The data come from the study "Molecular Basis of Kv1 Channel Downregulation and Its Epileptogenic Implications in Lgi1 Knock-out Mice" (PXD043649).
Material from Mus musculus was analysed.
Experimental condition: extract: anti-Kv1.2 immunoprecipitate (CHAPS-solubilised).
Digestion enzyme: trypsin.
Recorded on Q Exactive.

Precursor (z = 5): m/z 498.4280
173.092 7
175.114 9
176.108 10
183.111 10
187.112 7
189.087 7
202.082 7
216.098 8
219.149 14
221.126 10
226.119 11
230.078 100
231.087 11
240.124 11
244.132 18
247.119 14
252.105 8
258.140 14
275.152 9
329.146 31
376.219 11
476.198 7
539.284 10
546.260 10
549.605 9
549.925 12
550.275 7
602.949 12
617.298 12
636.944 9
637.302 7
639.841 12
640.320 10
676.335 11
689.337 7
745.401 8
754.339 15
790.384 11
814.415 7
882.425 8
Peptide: EGNVFSC[+57.0215]SVMHEALHNHYTQK
Probability: 90%
PTMs: carbamidomethylation on C7
Intensity explained: 12%
Backbone bonds with an ion: 5 of 20
Observed mass: 2487.104 Da
Peak labels: {"226.119": "y5+++", "376.219": "y3", "539.284": "y4", "676.335": "y5", "689.337": "y11++", "790.384": "y6"}